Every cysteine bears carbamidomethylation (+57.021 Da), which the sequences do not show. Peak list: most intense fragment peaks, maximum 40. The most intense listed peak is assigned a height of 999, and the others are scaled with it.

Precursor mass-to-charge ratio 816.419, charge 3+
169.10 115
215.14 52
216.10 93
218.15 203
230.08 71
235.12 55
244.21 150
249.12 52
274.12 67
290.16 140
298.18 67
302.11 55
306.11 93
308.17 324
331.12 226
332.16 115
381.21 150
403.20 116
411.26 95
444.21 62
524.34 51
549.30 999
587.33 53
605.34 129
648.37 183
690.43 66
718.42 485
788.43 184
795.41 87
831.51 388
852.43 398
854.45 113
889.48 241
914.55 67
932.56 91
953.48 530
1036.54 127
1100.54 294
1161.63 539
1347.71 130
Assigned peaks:
- y2 +AK, 218.15
- y3 +Y, 381.21
- y5 +PA, 549.30
- y6 +V, 648.37
- y7 +M[+15.9949], 795.41
- y8 +G, 852.43
- y9 +T, 953.48
- y10 +F, 1100.54
- b3 +GIH, 308.17
- b6 +PSL, 605.34
- b7 +I, 718.42
- b8 +I, 831.51
- b9 +T, 932.56
- b11 +ND, 1161.63
- b12 +W, 1347.71
- y8-64, 788.43
- y9-64, 889.48
- y10-64, 1036.54
- b3-18, 290.16
- b6-18, 587.33
- b9-18, 914.55
- a7, 690.43
- internal PA, 169.10
- internal IT, 215.14
- internal TN, 216.10
- internal ND, 230.08
- internal HP, 235.12
- internal FT, 249.12
- internal DW-28, 274.12
- internal PSL, 298.18
- internal DW, 302.11
- internal TGM[+15.9949], 306.11
- internal TND, 331.12
- internal PAY, 332.16
- internal PAYA, 403.20
- internal PSLI, 411.26
- internal ITND, 444.21
- internal PSLII, 524.34
Suggested sequence: GIHPSLIITNDWFTGM[+15.9949]VPAYAK
Probability correct: 0.99
Other candidates: none found
Chemical formula: C114H171N27O31S
Theoretical neutral mass: 2446.2355 Da
Intensity explained: 96%
Protein's organism: Entamoeba histolytica

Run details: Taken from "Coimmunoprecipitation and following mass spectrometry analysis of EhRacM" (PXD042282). Sample organism: Entamoeba histolytica HM-1:IMSS. Conditions of this sample: strain: HM-1:IMSS; material: trophozoites; genotype: empty vector (pEhEx-HA mock); treatment: DSP crosslinking; medium: BIS medium; extract: anti-HA co-immunoprecipitation eluate. The digesting enzyme was trypsin. Spectra from Orbitrap Fusion Lumos.